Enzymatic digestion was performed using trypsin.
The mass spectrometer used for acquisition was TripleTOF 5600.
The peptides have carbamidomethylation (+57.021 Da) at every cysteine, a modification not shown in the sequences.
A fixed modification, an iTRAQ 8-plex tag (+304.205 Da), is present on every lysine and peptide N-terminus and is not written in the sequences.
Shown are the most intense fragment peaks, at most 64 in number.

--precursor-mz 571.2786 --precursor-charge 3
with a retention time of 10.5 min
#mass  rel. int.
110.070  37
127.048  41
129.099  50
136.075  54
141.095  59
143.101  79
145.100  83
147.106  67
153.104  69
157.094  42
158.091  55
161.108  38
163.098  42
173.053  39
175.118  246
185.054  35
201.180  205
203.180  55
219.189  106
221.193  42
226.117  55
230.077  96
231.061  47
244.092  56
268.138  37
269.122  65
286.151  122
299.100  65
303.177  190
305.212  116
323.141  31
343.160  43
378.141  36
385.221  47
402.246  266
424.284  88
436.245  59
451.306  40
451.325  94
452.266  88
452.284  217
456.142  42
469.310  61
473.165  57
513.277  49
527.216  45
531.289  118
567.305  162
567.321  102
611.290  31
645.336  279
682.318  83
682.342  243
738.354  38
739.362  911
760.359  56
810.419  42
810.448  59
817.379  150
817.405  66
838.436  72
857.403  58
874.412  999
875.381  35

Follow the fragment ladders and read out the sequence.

A neutral mass of 1710.814 Da follows from the precursor at m/z 571.2786 with charge 3+.

y-ion ladder, read starting at the C-terminus, from H2O plus a proton (19.018):
y1 175.118: +156.100 = R
y2 303.177: +128.059 = Q
y3 402.246: +99.069 = V
y4 531.289: +129.043 = E
y5 645.336: +114.047 = N
y6 760.359: +115.023 = D
y7 817.379: +57.020 = G
y8 874.412: +57.033 = G
Last y ion to MH+: 837.41 = a gap, not read here

b series, read from the N-terminus, beginning at a proton (1.007):
b1 452.284: +451.277 = F with the terminal +304.21
b2 567.305: +115.021 = D
b3 682.342: +115.037 = D
b4 739.362: +57.020 = G
b5 838.436: +99.074 = V

FDDGVGGDNEVQR, calculated mass 1710.812 Da, is the peptide that was matched.

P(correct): 0.99
Fragment assignments: 175.118 = y1 | 303.177 = y2 | 402.246 = y3 | 531.289 = y4 | 645.336 = y5 | 760.359 = y6 | 817.379 = y7 | 874.412 = y8 | 452.284 = b1 | 567.305 = b2 | 682.342 = b3 | 739.362 = b4 | 838.436 = b5 | 158.091 = y1-NH3 | 286.151 = y2-NH3 | 385.221 = y3-NH3 | 513.277 = y4-H2O | 424.284 = a1 | 230.077 = internal DN | 231.061 = internal DD | 244.092 = internal NE | 343.160 = internal NEV | 305.212 = cleaved tag